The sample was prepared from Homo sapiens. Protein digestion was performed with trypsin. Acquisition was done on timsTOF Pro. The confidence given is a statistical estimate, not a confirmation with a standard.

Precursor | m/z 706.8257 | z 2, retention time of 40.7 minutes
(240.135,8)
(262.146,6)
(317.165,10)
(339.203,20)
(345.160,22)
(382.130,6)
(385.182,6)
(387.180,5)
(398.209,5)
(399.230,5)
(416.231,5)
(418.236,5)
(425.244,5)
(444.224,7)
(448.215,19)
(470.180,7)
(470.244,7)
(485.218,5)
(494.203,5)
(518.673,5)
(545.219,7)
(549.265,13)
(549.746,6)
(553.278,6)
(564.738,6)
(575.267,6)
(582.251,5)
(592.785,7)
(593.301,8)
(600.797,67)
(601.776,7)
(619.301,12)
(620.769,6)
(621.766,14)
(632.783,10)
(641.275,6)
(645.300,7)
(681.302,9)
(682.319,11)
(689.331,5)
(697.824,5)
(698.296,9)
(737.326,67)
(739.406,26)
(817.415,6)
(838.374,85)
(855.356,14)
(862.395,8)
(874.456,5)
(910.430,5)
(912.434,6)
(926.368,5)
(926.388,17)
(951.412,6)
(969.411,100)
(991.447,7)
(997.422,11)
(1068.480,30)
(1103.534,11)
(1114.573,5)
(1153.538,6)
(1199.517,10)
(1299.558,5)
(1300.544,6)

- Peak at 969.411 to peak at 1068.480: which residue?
  Delta = 99.069; match: valine (V) (residue mass 99.068).

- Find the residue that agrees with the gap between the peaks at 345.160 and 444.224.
  Gap 99.064: valine (V), residue mass 99.068.

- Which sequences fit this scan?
  IGC[Propionamide]VMTGMTADSR (very high)

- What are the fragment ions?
  969.41 (y9), 838.37 (y8), 737.33 (y7), 1068.48 (y10), 345.16 (b3), 448.22 (y4), 621.77 (y11++), 549.27 (y5), 317.17 (a3), 698.30 (prec-NH3++), 444.22 (b4), 262.15 (y2), 575.27 (b5), 951.41 (y9-H2O), 641.28 (y12-H2O++), 485.22 (y9++), 1299.56 (y12), 416.23 (a4), 697.82 (prec-H2O++)

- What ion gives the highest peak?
  You are looking at y9 at m/z 969.411, which corresponds to the last 9 residues (MTGMTADSR), charge 1+.

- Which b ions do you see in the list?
  b3, b4 and b5.